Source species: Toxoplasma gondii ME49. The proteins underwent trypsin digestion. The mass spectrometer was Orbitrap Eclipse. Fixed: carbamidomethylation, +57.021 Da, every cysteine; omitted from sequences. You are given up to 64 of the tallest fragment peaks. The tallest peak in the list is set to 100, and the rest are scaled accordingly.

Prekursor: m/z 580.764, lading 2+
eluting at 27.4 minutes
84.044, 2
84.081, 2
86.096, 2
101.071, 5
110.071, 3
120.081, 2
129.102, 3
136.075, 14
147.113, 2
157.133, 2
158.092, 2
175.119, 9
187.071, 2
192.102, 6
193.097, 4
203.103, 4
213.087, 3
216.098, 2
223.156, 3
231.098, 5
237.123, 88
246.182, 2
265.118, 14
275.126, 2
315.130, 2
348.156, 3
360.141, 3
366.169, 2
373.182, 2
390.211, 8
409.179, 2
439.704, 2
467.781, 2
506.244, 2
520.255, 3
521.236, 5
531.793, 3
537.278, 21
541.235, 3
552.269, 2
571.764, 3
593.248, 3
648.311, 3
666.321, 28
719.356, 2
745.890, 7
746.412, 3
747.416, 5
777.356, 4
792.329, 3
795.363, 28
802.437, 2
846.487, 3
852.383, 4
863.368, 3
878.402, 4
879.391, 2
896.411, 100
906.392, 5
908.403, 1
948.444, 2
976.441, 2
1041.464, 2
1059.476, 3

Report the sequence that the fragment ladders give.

The uncharged mass of the precursor at m/z 580.764 (2+) is 1159.513 Da.

y ions read from the C-terminal end; the starting point is water plus a proton (19.018):
y1 175.119: +156.101 = R
y3 390.211: +215.092 = a gap (could be N + T, or Q + S, in either order)
y4 537.278: +147.067 = F
y5 666.321: +129.043 = E
y6 795.363: +129.042 = E
y7 896.411: +101.048 = T
y8 1059.476: +163.065 = Y
Last y ion to whole peptide (MH+): 101.04 = T

b ladder from the N-terminus, baseline proton = 1.007:
b2 265.118: +264.111 = a gap (could be T + Y, in either order)
b3 366.169: +101.051 = T

Reading, N- to C-terminus: TYTEEF[gap 215.092]R (unresolved stretches are given as masses).

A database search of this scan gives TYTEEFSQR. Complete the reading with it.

215.092 Da is SQ, whose residues add up to 215.091.
Its calculated mass is 1159.515 Da, and the precursor gives 1159.513.

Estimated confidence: 0.99
Peak labels: 84.044: immonium E-H2O | 101.071: immonium Q | 120.081: immonium F | 136.075: immonium Y | 158.092: y1-NH3 | 175.119: y1 | 203.103: int. TE-CO | 213.087: int. TE-H2O | 216.098: int. SQ | 231.098: int. TE | 237.123: a2 | 265.118: b2 | 348.156: b3-H2O | 360.141: int. TEE | 366.169: b3 | 373.182: y3-NH3 | 390.211: y3 | 439.704: y7-H2O^2 | 520.255: y4-NH3 | 521.236: y8-H2O^2 | 537.278: y4 | 571.764: parent-H2O^2 | 648.311: y5-H2O | 666.321: y5 | 777.356: y6-H2O | 795.363: y6 | 878.402: y7-H2O | 879.391: y7-NH3 | 896.411: y7 | 1041.464: y8-H2O | 1059.476: y8